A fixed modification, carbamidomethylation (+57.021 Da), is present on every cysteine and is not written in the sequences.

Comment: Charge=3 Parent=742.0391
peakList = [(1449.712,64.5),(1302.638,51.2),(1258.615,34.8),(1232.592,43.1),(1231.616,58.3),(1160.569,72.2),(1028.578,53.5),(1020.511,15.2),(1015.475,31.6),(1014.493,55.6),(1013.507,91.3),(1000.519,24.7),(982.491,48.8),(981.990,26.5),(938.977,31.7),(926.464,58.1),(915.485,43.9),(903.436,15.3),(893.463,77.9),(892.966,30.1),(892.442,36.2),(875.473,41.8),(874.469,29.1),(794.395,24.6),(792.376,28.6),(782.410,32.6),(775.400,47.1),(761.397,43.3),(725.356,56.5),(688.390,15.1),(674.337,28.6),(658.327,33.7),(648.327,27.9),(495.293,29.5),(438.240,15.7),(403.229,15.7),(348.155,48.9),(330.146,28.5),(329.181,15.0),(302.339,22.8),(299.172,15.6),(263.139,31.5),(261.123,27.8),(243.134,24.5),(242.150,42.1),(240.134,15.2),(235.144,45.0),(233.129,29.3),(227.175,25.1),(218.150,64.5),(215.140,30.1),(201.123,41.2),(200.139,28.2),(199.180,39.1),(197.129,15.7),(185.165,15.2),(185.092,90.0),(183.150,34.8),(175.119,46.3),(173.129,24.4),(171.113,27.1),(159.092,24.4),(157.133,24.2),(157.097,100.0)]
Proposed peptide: SPYSGALVFAAFSGSHQDAIAK
Assignment confidence: probable
PTMs: none
Elemental formula: C101H150N26O31
Share of listed intensity explained: 47%
Bond coverage: 10 of 21
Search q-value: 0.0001
Annotation:
  157.097 a2
  185.092 b2
  200.139 y2-H2O
  201.123 y2-NH3
  218.150 y2
  233.129 int. PY-CO
  242.150 int. GAL
  261.123 int. PY
  329.181 int. SGAL
  330.146 b3-H2O
  348.155 b3
  658.327 b7-H2O
  725.356 y14++
  775.400 b8
  782.410 y7
  926.464 y9
  938.977 y19++
  1013.507 y10
  1020.511 y20++
  1160.569 y11
  1231.616 y12
  1302.638 y13
  1449.712 y14

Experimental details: Proteolytic enzyme: trypsin.